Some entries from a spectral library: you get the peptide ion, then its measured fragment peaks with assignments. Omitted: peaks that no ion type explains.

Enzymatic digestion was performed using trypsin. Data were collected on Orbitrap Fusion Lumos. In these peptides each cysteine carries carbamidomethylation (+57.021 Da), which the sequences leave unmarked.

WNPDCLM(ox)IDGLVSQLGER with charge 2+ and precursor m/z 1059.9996
159.091	20	immonium W
175.119	20	y(1)
284.103	30	b(2)-NH3
301.129	9	b(2)
361.180	13	y(3)
373.119	28	int PDC
474.261	23	y(4)
486.204	13	int PDCL
602.326	10	y(5)
633.237	12	int PDCLM(ox)
689.352	45	y(6)
788.431	22	y(7)
958.529	100	y(9)
1073.554	79	y(10)
1186.654	55	y(11)
1269.678	24	y(12)-CH4SO
1333.666	17	y(12)
1818.881	42	y(16)
Posterior probability: 99%

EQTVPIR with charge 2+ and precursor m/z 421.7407
102.055	8	a(1)
158.092	2	y(1)-NH3
173.128	8	int TV-CO
175.119	22	y(1)
183.148	6	int PI-CO
201.122	5	int TV
211.143	4	int PI
240.097	20	b(2)-H2O
241.081	3	b(2)-NH3
258.108	3	b(2)
271.175	3	y(2)-NH3
288.202	3	y(2)
341.145	14	b(3)-H2O
348.213	2	y(6)-H2O++
367.246	4	y(3)-H2O
368.229	15	y(3)-NH3
385.255	100	y(3)
484.323	17	y(4)
567.362	1	y(5)-H2O
585.370	55	y(5)
696.403	5	y(6)-NH3
Posterior probability: 99%

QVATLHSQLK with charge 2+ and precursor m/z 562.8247
101.070	7	a(1)
110.071	21	immonium H
129.102	17	y(1)-H2O
130.086	12	y(1)-NH3
147.113	25	y(1)
200.139	63	a(2)
210.123	17	b(2)-H2O
211.108	6	b(2)-NH3
228.134	14	b(2)
242.185	4	y(2)-H2O
251.151	5	int LH
260.197	12	y(2)
281.160	7	b(3)-H2O
282.143	9	b(3)-NH3
299.168	6	b(3)
306.676	5	y(5)++
329.182	4	int SQL
382.207	5	b(4)-H2O
383.192	13	b(4)-NH3
388.260	6	y(3)
404.736	5	y(7)-H2O++
413.744	5	y(7)++
423.238	5	int ATLH
424.225	15	b(8)-H2O++
449.261	6	y(8)++
466.241	11	int LHSQ
475.286	36	y(4)
553.819	60	prec-H2O++
612.343	51	y(5)
633.341	7	b(6)-NH3
719.385	5	b(7)-H2O
720.374	6	b(7)-NH3
725.430	19	y(6)
826.479	34	y(7)
848.429	11	b(8)-NH3
879.495	5	y(8)-H2O
897.514	100	y(8)
961.502	7	b(9)-NH3
996.586	10	y(9)
Posterior probability: 99%